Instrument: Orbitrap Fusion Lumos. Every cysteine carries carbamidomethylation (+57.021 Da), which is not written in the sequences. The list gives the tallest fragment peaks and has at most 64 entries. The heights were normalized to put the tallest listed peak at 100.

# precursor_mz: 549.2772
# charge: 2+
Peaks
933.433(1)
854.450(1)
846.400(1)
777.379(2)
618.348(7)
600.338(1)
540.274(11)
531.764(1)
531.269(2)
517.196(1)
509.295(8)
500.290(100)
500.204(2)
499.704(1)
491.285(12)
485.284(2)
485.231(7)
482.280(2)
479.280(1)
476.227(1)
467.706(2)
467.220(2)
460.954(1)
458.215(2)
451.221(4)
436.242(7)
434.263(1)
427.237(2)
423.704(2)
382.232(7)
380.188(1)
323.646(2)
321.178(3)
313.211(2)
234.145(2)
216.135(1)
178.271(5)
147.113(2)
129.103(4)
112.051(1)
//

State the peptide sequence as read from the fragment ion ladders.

From precursor m/z 549.2772 and charge 2+, the neutral mass comes to 1096.540 Da.

The y ladder begins at 19.018 (water plus a proton) and is read from the C-terminus:
y1 147.113: +128.095 = K
y2 234.145: +87.032 = S
y3 321.178: +87.033 = S
y4 434.263: +113.085 = L/I
y6 618.348: +184.085 = a mass that would fit P + S
How far from the last y ion to MH+? 479.20 = a stretch of undetermined residues

b fragments, read from the N-terminus, starting with one proton (1.007):
b2 313.211: +312.204 = perhaps R + R
b ion 777.379: +464.168 = a stretch of undetermined residues
Last b ion to whole peptide (MH+, less water): 302.16 = a stretch of undetermined residues

The complement of y 618.348 lies 167.00 from b 313.211: S(+79.97)

Reading, N- to C-terminus: [gap 312.204]S(ph)[gap 184.085]LSSK (unresolved stretches are given as masses). I and L are not distinguished.

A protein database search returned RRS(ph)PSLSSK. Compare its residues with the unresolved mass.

312.204 = RR (calculated 312.202)
184.085 = PS (calculated 184.085)
Whole peptide: calculated 1096.539 Da, measured 1096.540.

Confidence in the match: confident
Ion assignments: 500.290 is p-98^2; 540.274 is p-18^2; 618.348 is y_6; 382.232 is b_3-98; 129.103 is y_1-18; 321.178 is y_3; 777.379 is b_6; 234.145 is y_2; 467.220 is b_8-18^2; 423.704 is b_7-18^2; 427.237 is b_8-98^2; 313.211 is b_2; 323.646 is b_5-18^2; 147.113 is y_1; 600.338 is y_6-18; 380.188 is b_6-18^2; 846.400 is b_7-18; 434.263 is y_4; 933.433 is b_8-18; 476.227 is b_8^2; 216.135 is y_2-18